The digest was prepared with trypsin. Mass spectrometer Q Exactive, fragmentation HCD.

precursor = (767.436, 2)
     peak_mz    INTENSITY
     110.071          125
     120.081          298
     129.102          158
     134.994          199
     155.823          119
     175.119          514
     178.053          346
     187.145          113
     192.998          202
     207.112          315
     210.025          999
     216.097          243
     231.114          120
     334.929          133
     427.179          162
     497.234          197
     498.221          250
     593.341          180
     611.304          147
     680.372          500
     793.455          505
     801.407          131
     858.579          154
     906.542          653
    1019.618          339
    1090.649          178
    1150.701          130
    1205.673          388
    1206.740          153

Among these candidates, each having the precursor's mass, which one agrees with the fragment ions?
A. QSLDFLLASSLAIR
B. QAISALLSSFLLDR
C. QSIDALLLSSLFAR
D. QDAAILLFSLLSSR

QSIDALLLSSLFAR, listed as C. Matched b and y ions: 4 for A, 1 for B, 9 for C and 1 for D.

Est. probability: 0.99
Identified fragments:
imm(F)	120.081
y1	175.119
b2	216.097
b4-NH3	427.179
b5-H2O	497.234
b5-NH3	498.221
y5	593.341
b6-NH3	611.304
y6	680.372
y7	793.455
y8	906.542
y9	1019.618
y10	1090.649
y11	1205.673